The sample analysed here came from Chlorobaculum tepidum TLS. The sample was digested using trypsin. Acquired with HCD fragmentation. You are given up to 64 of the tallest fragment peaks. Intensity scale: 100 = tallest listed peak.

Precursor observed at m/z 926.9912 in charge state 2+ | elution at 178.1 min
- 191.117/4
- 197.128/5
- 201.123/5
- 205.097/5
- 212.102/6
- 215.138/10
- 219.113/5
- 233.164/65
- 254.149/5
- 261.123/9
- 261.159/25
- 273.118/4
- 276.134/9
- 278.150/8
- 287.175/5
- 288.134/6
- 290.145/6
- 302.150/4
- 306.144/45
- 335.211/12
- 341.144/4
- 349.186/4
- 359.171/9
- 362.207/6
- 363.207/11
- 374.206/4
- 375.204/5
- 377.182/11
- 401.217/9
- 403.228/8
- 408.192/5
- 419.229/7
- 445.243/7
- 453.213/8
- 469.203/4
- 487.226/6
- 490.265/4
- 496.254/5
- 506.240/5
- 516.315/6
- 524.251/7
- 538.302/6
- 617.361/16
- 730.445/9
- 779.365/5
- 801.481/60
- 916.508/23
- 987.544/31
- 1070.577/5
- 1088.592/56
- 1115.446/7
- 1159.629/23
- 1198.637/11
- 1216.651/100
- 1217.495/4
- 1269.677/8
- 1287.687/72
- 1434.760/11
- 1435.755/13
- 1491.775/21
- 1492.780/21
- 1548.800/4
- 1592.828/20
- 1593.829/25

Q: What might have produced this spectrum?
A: FITGFAGATADALTLLDR
Estimated probability: 99%
Other possibilities: none in contention

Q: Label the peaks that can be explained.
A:
y2	290.145
y3	403.228
y4	516.315
y5	617.361
y6	730.445
y7	801.481
y8	916.508
y9	987.544
y10	1088.592
y11	1159.629
y12	1216.651
y13	1287.687
y14	1434.760
y15	1491.775
y16	1592.828
b2	261.159
b3	362.207
b4	419.229
y2-17	273.118
y10-18	1070.577
y12-18	1198.637
y13-18	1269.677
b4-18	401.217
a2	233.164
int FA-28	191.117
int IT-18	197.128
int GF	205.097
int IT	215.138
int FA	219.113
int GFA	276.134
int TGF-18	288.134
int TGF	306.144
int TGFA	377.182
y14 13C	1435.755
y15 13C	1492.780
y16 13C	1593.829

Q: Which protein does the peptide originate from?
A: ATP-dependent protease subunit HslV (hslV, Q8KD62), residues 52 to 69.

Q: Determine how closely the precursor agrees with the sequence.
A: Calculation gives m/z 926.9938, hence an error of -2.8 ppm.

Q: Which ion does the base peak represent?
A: The ion observed at m/z 1216.651 is y12. It represents the last 12 residues (GATADALTLLDR), charge 1+.